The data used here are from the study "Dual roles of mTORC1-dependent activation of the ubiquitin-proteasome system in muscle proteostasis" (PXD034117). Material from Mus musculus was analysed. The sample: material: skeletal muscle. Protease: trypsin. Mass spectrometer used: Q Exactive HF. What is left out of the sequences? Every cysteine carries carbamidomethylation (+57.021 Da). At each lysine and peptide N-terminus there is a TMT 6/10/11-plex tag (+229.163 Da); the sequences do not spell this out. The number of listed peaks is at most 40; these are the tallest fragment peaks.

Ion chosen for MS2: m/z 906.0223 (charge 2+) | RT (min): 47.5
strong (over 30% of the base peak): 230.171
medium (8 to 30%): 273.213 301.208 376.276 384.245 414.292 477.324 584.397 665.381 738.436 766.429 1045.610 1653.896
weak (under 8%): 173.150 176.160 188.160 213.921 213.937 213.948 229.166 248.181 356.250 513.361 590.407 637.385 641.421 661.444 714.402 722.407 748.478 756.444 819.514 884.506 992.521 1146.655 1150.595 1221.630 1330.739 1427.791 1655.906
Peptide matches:
1. PGPPSTPEASAITK	99%
Modified residues: only the fixed ones
Theoretical neutral mass: 1810.0242 Da
Explained intensity: 71%
Source protein: Titin (Ttn, A2ASS6)
Residues: 26691-26704
Stretches of unproven order: P1-G2, P4-S5, P7-E8
Peaks accounted for: 376.276 [y1], 477.324 [y2], 590.407 [y3], 661.444 [y4], 748.478 [y5], 819.514 [y6], 1045.610 [y8], 1146.655 [y9], 1330.739 [y11], 1427.791 [y12], 714.402 [y12++], 384.245 [b2], 665.381 [b5], 766.429 [b6], 992.521 [b8], 1150.595 [b10], 1221.630 [b11], 356.250 [a2], 637.385 [a5], 738.436 [a6], 230.171 [whole tag]